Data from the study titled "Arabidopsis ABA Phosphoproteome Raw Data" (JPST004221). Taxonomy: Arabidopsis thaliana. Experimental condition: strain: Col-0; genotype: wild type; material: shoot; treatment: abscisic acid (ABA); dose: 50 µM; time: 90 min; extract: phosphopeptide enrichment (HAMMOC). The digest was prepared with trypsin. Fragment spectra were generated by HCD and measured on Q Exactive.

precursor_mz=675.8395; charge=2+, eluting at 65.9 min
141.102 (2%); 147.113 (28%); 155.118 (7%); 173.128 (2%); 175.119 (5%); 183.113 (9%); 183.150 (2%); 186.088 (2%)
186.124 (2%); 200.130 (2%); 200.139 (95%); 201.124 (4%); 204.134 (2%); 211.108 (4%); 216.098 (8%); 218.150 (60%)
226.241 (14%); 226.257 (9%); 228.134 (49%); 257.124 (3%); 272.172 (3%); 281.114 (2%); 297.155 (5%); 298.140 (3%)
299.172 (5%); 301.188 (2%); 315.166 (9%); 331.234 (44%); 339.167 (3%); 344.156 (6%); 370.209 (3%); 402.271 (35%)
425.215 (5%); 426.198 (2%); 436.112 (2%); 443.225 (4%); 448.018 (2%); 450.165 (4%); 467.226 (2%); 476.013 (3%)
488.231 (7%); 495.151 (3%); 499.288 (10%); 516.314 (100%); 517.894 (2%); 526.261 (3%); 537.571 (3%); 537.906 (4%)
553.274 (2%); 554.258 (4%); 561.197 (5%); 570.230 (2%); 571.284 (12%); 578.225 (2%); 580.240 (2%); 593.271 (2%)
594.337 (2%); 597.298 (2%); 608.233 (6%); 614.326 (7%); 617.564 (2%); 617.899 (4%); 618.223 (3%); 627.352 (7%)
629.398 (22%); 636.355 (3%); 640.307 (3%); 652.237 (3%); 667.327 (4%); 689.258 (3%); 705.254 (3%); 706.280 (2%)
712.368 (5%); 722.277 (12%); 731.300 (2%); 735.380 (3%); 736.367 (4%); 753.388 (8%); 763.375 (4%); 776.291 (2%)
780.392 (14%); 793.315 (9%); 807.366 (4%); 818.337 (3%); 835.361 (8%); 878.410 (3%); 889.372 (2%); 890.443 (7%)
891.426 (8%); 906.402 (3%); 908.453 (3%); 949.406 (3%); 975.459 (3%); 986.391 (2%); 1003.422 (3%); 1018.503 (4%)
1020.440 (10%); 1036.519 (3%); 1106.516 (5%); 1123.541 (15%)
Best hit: NLSQQC(+47.98)LNALAK
Confidence in the match: probable
Calculated monoisotopic mass: 1349.6609 Da
Cleavages seen: 10 of 11
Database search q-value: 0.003
Order not shown by the fragments: N1-L2
Peak labels: y5 at 516.314 | a2 at 200.139 | y2 at 218.150 | b2 at 228.134 | y3 at 331.234 | y4 at 402.271 | y1 at 147.113 | y6 at 629.398 | y10 at 1123.541 | y7 at 780.392 | b6 at 722.277 | b5 at 571.284 | y5-NH3 at 499.288 | b9 at 1020.440 | b3 at 315.166 | internal SQ at 216.098 | b7 at 835.361 | y8-NH3 at 891.426 | internal SQQ at 344.156 | b3-H2O at 297.155 | internal LNA at 299.172 | b4-H2O at 425.215 | y10-NH3 at 1106.516 | b2-NH3 at 211.108 | b4 at 443.225 | a7 at 807.366 | internal C(+47.98)LNA at 450.165 | precursor-NH3^2 at 667.327 | y2-NH3 at 201.124 | b5-NH3 at 554.258 | internal NALA at 370.209 | y8 at 908.453 | b7-NH3 at 818.337 | b6-NH3 at 705.254 | internal SQQC(+47.98) at 495.151 | internal QQ at 257.124 | b3-NH3 at 298.140 | y9 at 1036.519 | b8 at 949.406 | b9-NH3 at 1003.422 | b5-H2O at 553.274 | internal NA at 186.088 | b4-NH3 at 426.198